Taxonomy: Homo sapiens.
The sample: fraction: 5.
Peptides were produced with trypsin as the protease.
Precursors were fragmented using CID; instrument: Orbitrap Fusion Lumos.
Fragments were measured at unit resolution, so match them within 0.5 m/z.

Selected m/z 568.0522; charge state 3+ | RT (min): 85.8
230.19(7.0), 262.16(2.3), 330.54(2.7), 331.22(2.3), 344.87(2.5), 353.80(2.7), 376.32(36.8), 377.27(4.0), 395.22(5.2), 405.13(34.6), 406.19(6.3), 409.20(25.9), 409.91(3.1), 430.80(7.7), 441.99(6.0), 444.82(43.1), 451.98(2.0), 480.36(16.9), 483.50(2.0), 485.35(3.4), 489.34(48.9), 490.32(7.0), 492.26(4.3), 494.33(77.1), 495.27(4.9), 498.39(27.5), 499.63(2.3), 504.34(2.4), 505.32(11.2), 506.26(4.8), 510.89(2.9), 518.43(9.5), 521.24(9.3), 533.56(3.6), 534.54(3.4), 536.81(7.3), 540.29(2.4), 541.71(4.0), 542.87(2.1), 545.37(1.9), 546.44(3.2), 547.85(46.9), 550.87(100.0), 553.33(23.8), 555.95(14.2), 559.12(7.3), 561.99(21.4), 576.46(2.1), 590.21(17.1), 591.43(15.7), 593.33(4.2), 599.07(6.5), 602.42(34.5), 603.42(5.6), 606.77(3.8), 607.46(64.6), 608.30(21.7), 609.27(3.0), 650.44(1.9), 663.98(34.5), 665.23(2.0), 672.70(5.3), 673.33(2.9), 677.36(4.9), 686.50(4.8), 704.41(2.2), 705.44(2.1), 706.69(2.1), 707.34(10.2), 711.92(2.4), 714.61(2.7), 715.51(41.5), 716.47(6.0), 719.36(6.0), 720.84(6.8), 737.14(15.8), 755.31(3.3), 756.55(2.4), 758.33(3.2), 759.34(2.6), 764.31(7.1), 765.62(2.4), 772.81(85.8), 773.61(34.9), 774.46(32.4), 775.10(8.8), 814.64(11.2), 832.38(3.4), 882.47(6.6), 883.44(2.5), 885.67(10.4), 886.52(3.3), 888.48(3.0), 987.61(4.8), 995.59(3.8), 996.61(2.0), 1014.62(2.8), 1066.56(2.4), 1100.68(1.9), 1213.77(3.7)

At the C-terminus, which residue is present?
Lysine, K.

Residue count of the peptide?
A total of 9 residues.

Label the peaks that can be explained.
y1 +K[+229.1629]: 376.32
y2 +L: 489.34
y3 +L: 602.42
y4 +L: 715.51
y5 +V: 814.64
y6 +A: 885.67
y7 +E: 1014.62
y8 2+ +K[+229.1629]: 686.50
b1 +[+229.1629]-T: 331.22
b3 2+ +K[+229.1629]E: 409.20
b4 +A: 888.48
b4 2+: 444.82
b5 +V: 987.61
b5 2+: 494.33
b6 +L: 1100.68
b6 2+: 550.87
b7 +L: 1213.77
b7 2+: 607.46
b8 2+ +L: 663.98
p-H2O 3+: 561.99
y1 M+1: 377.27
y2 M+1: 490.32
y3 M+1: 603.42
y4 M+1: 716.47
y6 M+1: 886.52

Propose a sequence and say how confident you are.
[+229.1629]-TK[+229.1629]EAVLLLK[+229.1629]
Reliability: confident
Other candidates: nothing close

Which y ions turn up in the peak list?
y1, y2, y3, y4, y5, y6, y7 and y8.

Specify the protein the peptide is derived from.
Large ribosomal subunit protein uL4 (RPL4, P36578), residues 164 to 172.

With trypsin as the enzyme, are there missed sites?
The number of missed sites is 1: after K2.

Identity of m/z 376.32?
The peak at m/z 376.32 is the ion y1, which here means the last residue (K), charge 1+.